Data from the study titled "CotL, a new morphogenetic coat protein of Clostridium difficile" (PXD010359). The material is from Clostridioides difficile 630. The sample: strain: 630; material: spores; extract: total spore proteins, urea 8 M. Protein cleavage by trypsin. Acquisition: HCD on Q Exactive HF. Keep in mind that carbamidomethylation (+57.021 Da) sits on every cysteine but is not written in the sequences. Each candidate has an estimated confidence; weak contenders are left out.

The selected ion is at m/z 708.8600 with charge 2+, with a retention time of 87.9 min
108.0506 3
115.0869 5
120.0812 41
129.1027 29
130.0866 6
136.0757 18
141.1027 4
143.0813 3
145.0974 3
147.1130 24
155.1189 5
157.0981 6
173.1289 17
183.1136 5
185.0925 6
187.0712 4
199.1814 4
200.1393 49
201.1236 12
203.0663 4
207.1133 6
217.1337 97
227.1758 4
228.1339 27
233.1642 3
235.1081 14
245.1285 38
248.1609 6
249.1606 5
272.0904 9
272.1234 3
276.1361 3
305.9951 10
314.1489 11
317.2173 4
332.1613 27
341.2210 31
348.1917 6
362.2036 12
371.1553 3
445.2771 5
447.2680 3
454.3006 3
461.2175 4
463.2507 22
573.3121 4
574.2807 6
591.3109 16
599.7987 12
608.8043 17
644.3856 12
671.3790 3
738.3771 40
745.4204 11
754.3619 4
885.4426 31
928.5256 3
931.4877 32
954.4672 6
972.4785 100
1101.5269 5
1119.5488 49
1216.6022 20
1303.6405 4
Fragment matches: F immonium at 120.0812; y1-18 at 129.1027; y1-17 at 130.0866; y1 at 147.1130; int SP-28 at 157.0981; a2 at 173.1289; b2-18 at 183.1136; int SP at 185.0925; b2 at 201.1236; int FS-28 at 207.1133; int PF-28 at 217.1337; int FS at 235.1081; int PF at 245.1285; y2 at 248.1609; int FQ at 276.1361; int SPF-18 at 314.1489; int SPF at 332.1613; y3 at 362.2036; y4 at 463.2507; y5-17 at 574.2807; y5 at 591.3109; y10-18^2 at 599.7987; y10^2 at 608.8043; y6 at 738.3771; int PFSFFQ at 754.3619; y7 at 885.4426; b8 at 954.4672; y8 at 972.4785; y9 at 1119.5488; y10 at 1216.6022; y11 at 1303.6405
Assignment: ISPFSFFQTNTK
Posterior probability: 99%
PTMs: none
Monoisotopic mass: 1415.7085 Da
Mass error: -2.2 ppm
Intensity explained: 70%
Organism: Clostridioides difficile